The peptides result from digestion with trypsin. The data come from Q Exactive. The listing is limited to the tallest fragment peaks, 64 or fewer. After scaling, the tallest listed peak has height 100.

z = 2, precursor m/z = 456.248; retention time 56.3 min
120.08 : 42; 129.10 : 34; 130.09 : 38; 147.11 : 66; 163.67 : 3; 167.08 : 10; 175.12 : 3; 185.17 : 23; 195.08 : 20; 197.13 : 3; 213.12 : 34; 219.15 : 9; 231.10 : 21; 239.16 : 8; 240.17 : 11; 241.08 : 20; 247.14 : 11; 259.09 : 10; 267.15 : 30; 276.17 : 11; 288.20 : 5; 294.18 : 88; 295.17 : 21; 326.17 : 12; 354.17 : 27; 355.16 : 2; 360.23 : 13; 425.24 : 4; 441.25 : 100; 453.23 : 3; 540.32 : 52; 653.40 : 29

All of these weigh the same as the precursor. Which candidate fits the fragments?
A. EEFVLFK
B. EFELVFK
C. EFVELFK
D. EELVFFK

Answer D: EELVFFK. b and y ions matched: 4 for A, 2 for B, 2 for C and 6 for D.

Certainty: firm
Peak annotations: 147.11 y(1), 294.18 y(2), 441.25 y(3), 540.32 y(4), 653.40 y(5), 259.09 b(2), 130.09 y(1)-NH3, 276.17 y(2)-H2O, 241.08 b(2)-H2O, 354.17 b(3)-H2O, 453.23 b(4)-H2O, 231.10 a(2), 219.15 internal VF-CO, 247.14 internal VF, 360.23 internal LVF, 120.08 immonium F